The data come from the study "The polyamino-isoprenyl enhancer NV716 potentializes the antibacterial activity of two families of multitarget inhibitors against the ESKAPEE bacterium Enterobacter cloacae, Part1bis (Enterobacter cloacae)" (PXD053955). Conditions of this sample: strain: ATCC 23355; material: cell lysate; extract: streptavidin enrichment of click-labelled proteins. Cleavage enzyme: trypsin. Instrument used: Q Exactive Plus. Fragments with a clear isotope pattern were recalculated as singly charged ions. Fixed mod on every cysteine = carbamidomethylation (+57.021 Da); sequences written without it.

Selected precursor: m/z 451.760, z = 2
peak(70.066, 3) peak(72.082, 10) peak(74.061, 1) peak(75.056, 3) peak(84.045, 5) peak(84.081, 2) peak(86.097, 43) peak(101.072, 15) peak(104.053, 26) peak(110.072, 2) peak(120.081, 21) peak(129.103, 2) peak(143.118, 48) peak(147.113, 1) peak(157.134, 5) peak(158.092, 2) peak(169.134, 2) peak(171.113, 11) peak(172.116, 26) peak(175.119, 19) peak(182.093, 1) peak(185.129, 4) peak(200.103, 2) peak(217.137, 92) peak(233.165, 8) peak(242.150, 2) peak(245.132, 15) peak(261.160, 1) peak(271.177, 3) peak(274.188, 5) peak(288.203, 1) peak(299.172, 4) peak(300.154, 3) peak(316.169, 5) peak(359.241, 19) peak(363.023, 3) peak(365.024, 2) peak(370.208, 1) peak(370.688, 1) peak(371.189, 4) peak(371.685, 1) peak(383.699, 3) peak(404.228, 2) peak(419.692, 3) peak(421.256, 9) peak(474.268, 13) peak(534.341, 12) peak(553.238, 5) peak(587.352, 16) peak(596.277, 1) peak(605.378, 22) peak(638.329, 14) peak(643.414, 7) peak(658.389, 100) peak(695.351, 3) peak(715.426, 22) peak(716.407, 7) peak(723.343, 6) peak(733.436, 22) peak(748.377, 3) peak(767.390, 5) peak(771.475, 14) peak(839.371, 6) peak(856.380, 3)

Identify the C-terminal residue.
Arginine, i.e. R.

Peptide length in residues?
Its length is 8 residues.

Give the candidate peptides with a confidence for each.
  MIALDALR [near certain, 99%]

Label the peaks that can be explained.
86.097 = L/I immonium | 104.053 = M immonium | 157.134 = internal IA-CO | 158.092 = y1-NH3+ | 175.119 = y1+ | 185.129 = internal IA | 217.137 = a2+ | 245.132 = b2+ | 271.177 = y2-NH3+ | 288.203 = y2+ | 300.154 = internal ALD | 316.169 = b3+ | 359.241 = y3+ | 474.268 = y4+ | 587.352 = y5+ | 658.389 = y6+ | 771.475 = y7+

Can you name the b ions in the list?
b2 and b3.

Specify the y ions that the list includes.
y1, y2, y3, y4, y5, y6 and y7.

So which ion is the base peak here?
m/z 658.389 is assigned as y6+, that is, the last 6 residues (ALDALR), charge 1+.